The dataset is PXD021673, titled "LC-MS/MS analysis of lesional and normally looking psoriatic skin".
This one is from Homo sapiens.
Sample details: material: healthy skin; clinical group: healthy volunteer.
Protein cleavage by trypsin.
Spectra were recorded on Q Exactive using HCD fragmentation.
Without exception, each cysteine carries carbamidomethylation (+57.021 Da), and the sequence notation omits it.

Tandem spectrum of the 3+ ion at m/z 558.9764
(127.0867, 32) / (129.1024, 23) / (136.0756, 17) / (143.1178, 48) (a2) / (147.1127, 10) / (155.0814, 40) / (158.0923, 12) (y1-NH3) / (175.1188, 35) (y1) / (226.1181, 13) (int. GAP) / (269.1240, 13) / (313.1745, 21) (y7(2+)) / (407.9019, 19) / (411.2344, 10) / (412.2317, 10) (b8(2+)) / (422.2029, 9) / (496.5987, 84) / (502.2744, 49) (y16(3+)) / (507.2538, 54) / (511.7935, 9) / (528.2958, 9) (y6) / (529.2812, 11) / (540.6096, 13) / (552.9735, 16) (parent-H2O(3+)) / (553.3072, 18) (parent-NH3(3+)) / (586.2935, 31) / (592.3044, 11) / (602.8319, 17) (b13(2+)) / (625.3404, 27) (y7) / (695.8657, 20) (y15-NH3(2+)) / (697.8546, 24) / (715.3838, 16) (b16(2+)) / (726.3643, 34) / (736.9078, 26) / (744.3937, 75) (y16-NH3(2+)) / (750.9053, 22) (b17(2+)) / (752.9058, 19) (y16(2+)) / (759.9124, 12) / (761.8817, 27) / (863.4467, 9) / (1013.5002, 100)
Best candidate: GLPGERGRVGAPGPAGAR
Assignment confidence: highly likely
Also possible: nothing close
Share of listed intensity explained: 41% | Backbone bonds with an ion: 7 of 17 | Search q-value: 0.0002 | Protein: Collagen alpha-2(I) chain (COL1A2, P08123) | Organism: Homo sapiens | Measured neutral mass: 1673.907 Da